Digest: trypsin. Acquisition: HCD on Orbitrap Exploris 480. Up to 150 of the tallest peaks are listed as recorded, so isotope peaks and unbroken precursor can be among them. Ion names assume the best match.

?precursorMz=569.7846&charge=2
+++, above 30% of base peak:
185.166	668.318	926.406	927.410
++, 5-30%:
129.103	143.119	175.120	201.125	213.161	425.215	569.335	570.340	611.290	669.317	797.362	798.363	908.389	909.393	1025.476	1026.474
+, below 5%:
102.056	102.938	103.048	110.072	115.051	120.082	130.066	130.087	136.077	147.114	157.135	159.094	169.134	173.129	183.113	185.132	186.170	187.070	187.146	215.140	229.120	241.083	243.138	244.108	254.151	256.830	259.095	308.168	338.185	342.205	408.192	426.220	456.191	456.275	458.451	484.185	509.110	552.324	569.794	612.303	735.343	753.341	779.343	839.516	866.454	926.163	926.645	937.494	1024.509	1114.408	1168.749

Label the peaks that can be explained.
  102.056 Imm-E
  136.077 Imm-Y
  159.094 Imm-W
  175.120 y1
  185.166 a2
  186.170 a2 iso1
  201.125 internal VE-CO
  213.161 b2
  229.120 internal VE
  241.083 internal EE-H2O
  244.108 internal GW
  259.095 internal EE
  338.185 y2
  342.205 b3
  408.192 y3-NH3
  425.215 y3
  426.220 y3 iso1
  611.290 y4
  668.318 y5
  669.317 y5 iso1
  797.362 y6
  798.363 y6 iso1
  908.389 y7-H2O
  909.393 y7-H2O iso1
  926.406 y7
  927.410 y7 iso1
  1025.476 y8
  1026.474 y8 iso1

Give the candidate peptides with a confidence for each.
LVEEGWSYR - near certain

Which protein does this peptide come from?
DNA resolvase (C3Y92_20120, A0A4V0YRF2, Solidesulfovibrio carbinolicus), residues 169 to 177.

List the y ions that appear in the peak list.
y1, y2, y3, y4, y5, y6, y7 and y8.

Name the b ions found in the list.
b2 and b3.